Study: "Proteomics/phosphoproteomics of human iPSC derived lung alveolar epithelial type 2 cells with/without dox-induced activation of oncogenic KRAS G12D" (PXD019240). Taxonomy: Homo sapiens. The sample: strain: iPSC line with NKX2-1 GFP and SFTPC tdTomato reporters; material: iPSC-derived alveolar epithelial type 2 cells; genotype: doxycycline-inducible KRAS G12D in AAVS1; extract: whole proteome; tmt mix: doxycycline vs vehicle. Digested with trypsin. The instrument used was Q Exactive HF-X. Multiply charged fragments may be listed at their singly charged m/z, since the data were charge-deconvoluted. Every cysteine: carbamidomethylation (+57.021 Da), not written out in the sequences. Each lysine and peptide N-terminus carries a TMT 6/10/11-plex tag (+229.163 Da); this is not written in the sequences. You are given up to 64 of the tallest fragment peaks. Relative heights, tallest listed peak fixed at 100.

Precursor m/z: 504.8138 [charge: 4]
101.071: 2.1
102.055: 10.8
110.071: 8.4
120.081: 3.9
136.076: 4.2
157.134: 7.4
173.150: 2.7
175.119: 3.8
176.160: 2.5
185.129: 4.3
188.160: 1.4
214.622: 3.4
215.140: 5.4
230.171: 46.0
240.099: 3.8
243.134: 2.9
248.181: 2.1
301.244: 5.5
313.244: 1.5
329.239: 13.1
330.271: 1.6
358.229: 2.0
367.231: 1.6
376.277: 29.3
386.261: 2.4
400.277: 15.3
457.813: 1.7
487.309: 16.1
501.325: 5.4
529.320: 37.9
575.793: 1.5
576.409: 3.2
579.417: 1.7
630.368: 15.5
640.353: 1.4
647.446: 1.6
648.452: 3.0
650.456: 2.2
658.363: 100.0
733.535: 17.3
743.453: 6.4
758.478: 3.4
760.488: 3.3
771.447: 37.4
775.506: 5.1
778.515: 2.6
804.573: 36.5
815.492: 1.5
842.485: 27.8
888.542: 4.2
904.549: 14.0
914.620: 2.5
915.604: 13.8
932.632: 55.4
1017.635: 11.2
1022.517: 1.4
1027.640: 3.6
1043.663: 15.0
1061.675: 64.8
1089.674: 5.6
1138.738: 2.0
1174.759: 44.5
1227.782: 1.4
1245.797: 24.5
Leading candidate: VAEELALEQAKK
How sure: very high
Formula: C82[13C]12H161N18[15N]3O26
Order taken from the database: none
Fragment matches: Q immonium 101.071; E immonium 102.055; int(LA-28) 157.134; int(LA) 185.129; int(EL-28) 215.140; intact tag 230.171; int(EL) 243.134; a1 301.244; b1 329.239; y1 376.277; b2 400.277; a3 501.325; b3 529.320; a4 630.368; b4-18 640.353; b4 658.363; y2 733.535; a5 743.453; b5 771.447; y3 804.573; b6 842.485; y4-18 914.620; y4-17 915.604; y4 932.632; y5-18 1043.663; y5 1061.675; y6 1174.759; y7-18 1227.782; y7 1245.797